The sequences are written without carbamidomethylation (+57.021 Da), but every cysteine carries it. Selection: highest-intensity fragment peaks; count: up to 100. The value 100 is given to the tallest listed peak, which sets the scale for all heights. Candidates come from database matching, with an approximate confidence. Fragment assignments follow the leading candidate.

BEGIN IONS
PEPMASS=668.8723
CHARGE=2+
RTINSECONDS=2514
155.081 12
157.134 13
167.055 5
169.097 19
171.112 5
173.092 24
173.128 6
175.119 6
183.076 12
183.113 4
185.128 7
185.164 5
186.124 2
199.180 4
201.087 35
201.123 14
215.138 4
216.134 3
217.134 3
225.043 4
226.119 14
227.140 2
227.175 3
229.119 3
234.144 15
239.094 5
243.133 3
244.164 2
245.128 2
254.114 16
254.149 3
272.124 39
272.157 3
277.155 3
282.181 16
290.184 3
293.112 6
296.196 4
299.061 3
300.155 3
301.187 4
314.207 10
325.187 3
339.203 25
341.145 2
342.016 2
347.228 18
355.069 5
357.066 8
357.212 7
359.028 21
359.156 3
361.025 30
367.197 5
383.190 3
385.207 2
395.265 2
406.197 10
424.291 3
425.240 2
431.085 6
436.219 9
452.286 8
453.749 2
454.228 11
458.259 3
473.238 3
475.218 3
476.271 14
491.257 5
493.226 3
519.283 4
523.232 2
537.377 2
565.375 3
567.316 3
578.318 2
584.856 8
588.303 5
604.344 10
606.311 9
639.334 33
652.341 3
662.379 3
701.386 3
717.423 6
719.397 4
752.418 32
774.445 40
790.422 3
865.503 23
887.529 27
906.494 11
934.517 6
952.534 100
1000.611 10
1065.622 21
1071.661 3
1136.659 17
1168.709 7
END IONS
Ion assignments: 157.134 internal AI-CO, 173.092 a2, 173.128 internal IS-CO, 183.076 b2-H2O, 183.113 internal IS-H2O, 185.128 internal AI, 199.180 internal LL-CO, 201.087 b2, 201.123 internal IS, 215.138 internal EL-CO, 216.134 y2-H2O, 227.175 internal LL, 234.144 y2, 243.133 internal EL, 254.114 b3-H2O, 272.124 b3, 277.155 internal LY, 293.112 internal YE, 296.196 internal ISL-H2O, 314.207 internal ISL, 347.228 y3, 357.212 a4, 367.197 b4-H2O, 385.207 b4, 406.197 internal LYE, 454.228 b5-H2O, 458.259 y4-H2O, 476.271 y4, 493.226 internal YELS, 519.283 internal LLYE, 567.316 b6-H2O, 604.344 y11^2, 639.334 y5, 752.418 y6, 865.503 y7, 934.517 y8-H2O, 952.534 y8, 1065.622 y9, 1136.659 y10
Suggested sequence: EAAISLLYELSK (very high)
Mods: none
Theoretical neutral mass: 1335.7286 Da
Explained intensity: 57%
Order not fixed by the main ion series: S11-K12

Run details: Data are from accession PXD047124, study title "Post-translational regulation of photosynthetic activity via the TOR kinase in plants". The sample is from Nicotiana benthamiana. Sample details: material: leaf; treatment: biotin labelling; extract: streptavidin enrichment of biotinylated proteins. Proteins were cut into peptides with trypsin. Recorded with HCD fragmentation (instrument: Q Exactive).